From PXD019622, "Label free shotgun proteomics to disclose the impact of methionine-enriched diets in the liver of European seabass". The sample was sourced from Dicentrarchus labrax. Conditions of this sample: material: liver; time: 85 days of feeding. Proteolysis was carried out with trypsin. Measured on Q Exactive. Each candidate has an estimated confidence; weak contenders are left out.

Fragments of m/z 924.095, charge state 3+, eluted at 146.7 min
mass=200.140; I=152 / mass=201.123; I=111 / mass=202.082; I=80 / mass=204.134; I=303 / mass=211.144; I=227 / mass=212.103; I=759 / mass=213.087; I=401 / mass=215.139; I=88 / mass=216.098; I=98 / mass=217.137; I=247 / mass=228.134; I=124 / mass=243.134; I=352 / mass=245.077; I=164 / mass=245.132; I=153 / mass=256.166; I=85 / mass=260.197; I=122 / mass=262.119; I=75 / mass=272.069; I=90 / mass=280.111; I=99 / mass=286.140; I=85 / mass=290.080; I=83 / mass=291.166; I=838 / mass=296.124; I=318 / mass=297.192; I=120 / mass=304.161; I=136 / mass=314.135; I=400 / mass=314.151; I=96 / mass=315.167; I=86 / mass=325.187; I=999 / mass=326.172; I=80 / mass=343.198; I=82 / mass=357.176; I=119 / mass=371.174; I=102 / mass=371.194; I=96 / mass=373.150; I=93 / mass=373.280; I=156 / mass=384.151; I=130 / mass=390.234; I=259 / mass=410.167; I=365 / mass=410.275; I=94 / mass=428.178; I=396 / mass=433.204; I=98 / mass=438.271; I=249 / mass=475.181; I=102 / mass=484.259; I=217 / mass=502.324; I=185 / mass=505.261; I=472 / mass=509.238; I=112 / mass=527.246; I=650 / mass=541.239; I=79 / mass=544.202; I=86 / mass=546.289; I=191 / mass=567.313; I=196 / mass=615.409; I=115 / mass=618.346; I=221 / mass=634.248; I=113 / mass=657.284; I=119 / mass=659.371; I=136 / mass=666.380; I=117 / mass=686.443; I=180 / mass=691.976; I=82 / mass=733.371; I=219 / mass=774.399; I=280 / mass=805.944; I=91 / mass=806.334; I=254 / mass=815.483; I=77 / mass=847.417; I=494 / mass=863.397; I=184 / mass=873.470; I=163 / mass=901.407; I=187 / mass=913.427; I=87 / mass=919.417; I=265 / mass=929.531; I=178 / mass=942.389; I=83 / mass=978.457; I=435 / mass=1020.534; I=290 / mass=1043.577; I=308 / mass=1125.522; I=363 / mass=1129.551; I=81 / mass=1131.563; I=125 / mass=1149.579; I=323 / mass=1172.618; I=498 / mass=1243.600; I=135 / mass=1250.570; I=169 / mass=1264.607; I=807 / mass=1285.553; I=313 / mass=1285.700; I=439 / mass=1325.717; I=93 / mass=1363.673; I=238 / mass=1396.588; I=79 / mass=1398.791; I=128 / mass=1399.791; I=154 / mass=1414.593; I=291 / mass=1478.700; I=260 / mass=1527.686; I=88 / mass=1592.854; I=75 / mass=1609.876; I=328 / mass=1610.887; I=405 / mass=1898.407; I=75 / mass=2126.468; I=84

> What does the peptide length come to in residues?
A total of 25 residues.

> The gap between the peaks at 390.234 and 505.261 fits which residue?
The spacing of 115.027 matches aspartate (D), whose residue mass is 115.027.

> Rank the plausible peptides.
{"LMSANSSDLPLNIEC[+57.0215]FMNDIDVSGK": 0.99}

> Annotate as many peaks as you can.
| m/z | ion |
|---|---|
| 204.134 | y2 |
| 217.137 | a2 |
| 245.132 | b2 |
| 291.166 | y3 |
| 314.151 | b3-H2O |
| 325.187 | int PLN |
| 326.172 | int DLP |
| 357.176 | int NIE |
| 390.234 | y4 |
| 438.271 | int LPLN |
| 505.261 | y5 |
| 567.313 | int PLNIE |
| 618.346 | y6 |
| 733.371 | y7 |
| 806.334 | b8 |
| 847.417 | y8 |
| 901.407 | b9-H2O |
| 919.417 | b9 |
| 978.457 | y9 |
| 1125.522 | y10 |
| 1129.551 | b11 |
| 1243.600 | b12 |
| 1285.553 | y11 |
| 1396.588 | y12-H2O |
| 1414.593 | y12 |
| 1527.686 | y13 |

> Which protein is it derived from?
Heat shock protein 4a (hspa4a, A0A8C4EHN0), residues 276 to 300.